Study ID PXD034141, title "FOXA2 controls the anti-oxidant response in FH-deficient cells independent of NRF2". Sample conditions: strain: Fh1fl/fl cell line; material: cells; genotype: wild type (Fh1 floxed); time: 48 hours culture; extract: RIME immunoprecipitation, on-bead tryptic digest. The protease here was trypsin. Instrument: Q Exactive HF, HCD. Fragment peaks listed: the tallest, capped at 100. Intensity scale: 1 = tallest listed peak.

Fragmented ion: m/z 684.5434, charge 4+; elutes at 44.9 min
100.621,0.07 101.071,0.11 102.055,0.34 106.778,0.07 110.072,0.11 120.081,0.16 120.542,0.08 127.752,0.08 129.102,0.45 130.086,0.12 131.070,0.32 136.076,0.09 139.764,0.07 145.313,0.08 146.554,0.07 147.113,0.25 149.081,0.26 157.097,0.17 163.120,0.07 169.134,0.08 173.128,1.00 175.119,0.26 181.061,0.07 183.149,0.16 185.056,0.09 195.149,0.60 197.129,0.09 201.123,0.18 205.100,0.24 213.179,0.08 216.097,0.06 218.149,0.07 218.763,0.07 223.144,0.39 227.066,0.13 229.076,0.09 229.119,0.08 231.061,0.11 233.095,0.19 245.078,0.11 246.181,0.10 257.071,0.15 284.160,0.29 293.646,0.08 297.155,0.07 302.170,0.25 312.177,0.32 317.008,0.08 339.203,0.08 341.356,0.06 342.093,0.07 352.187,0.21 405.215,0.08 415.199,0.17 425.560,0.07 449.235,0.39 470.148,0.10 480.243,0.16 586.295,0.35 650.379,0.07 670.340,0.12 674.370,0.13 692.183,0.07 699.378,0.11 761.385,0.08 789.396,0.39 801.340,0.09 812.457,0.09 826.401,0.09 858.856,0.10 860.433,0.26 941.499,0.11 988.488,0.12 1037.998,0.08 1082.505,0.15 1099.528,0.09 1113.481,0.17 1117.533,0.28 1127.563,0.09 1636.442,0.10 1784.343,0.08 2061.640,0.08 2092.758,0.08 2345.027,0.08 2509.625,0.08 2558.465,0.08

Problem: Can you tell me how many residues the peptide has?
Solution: Length: 23 residues.

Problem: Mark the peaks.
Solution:
m/z 173.128: a_2
m/z 449.235: y_3
m/z 586.295: y_4
m/z 102.055: imm(E)
m/z 312.177: y_2
m/z 284.160: b_3-H2O
m/z 175.119: y_1
m/z 302.170: b_3
m/z 201.123: b_2
m/z 415.199: b_4-H2O
m/z 699.378: y_5
m/z 110.072: imm(H)
m/z 941.499: y_7
m/z 858.856: y_14 2+
m/z 812.457: y_6
m/z 801.340: y_13 2+
m/z 1127.563: y_9
m/z 293.646: y_4 2+

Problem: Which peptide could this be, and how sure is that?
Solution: SLTMVEDNEDDDEDGEELLHHHR
ID confidence: 0.99
Other possibilities: none

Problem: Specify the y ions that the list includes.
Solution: y1, y2, y3, y4, y5, y6, y7, y9, y13 and y14.

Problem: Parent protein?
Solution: Prelamin-A/C (Lmna, P48678), residues 546 to 568 (other genes whose proteins hold it: 1).